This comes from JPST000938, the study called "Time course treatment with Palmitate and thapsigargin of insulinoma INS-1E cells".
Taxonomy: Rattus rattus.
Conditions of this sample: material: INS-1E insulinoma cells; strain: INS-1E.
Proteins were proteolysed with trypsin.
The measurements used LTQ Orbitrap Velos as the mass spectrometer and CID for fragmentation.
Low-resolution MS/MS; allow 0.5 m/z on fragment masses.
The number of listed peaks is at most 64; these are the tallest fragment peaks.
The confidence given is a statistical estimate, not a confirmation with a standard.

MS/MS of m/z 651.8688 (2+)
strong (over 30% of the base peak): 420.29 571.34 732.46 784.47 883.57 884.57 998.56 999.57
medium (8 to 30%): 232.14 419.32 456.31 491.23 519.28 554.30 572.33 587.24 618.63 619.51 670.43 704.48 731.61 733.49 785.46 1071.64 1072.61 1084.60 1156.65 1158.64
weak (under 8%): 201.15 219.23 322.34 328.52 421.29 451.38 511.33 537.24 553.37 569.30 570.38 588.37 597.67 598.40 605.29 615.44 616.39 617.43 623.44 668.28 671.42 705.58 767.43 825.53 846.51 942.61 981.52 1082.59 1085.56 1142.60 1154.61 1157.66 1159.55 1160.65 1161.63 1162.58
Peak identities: 232.14 y2; 420.29 b1; 421.29 b1 13C; 456.31 y4-H2O; 491.23 a2; 519.28 b2; 553.37 y5-H2O; 554.30 y5-NH3; 571.34 y5; 572.33 y5 13C; 615.44 b3-H2O; 616.39 b3-NH3; 670.43 y6; 671.42 y6 13C; 704.48 a4; 732.46 b4; 733.49 b4 13C; 767.43 y7-NH3; 784.47 y7; 785.46 y7 13C; 883.57 y8; 884.57 y8 13C; 942.61 b6; 1071.64 b7; 1072.61 b7 13C
Putative IDs:
#1 (itraq8)-DVNVPLEGR [almost certain, 99%]
PTMs: an iTRAQ 8-plex tag on the N-terminus
Theoretical neutral mass: 1301.7246 Da
Share of listed intensity explained: 61%
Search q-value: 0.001
Protein: DLG associated protein 5 (Dlgap5, F7F1S0)
Location: 49-57
Neutral mass: 1301.723 Da
Order not fixed by the main ion series: P5-L6, G8-R9